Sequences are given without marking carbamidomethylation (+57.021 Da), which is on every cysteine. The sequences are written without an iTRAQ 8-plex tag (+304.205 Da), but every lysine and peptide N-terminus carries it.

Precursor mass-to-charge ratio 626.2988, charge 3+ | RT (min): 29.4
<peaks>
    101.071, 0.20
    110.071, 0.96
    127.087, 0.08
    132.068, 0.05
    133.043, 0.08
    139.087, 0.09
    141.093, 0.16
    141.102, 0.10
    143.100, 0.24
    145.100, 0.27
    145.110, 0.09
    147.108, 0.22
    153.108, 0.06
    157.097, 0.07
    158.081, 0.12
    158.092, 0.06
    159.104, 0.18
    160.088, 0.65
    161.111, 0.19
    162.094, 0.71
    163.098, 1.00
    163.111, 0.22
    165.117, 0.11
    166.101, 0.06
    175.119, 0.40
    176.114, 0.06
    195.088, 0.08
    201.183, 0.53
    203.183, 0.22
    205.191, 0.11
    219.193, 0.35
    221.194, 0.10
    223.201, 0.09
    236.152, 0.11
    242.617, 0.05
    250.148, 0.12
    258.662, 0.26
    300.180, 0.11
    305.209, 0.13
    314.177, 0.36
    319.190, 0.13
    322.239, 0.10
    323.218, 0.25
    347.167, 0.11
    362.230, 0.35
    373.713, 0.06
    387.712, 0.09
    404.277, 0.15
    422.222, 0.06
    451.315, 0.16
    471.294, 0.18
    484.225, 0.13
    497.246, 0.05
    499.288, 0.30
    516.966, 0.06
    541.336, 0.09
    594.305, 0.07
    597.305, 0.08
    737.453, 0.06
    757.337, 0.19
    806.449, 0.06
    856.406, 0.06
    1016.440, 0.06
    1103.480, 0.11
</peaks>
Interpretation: GHQFSCVCLHGDR (very high)
PTMs: only the fixed ones
Molecular formula: C71[13C]7H121N26[15N]O23S2
Theoretical neutral mass: 1875.8775 Da
Share of listed intensity explained: 34%
Backbone bonds with an ion: 11 of 12
Protein: ATP-dependent RNA helicase DDX1 (DDX1, Q92499)
Location: 537-549
Residues the ladder does not order: G11-D12
Explained peaks: Imm-Q 101.07, Imm-H 110.07, Imm-C(cam) 133.04, y(1)-NH3 158.09, y(1) 175.12, y(4)++ 242.62, b(2)++ 250.15, tag ion 305.21, b(3)++ 314.18, y(3) 347.17, b(1) 362.23, b(4)++ 387.71, b(5)-H2O++ 422.22, a(2) 471.29, y(4) 484.23, b(2) 499.29, y(5) 597.31, y(6) 757.34, y(7) 856.41, y(8) 1016.44, y(9) 1103.48

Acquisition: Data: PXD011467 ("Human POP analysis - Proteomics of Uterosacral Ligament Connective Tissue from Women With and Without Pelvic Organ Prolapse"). Species: Homo sapiens. Conditions of this sample: material: uterosacral ligament connective tissue. Enzyme used for proteolysis: trypsin. Source instrument: Q Exactive.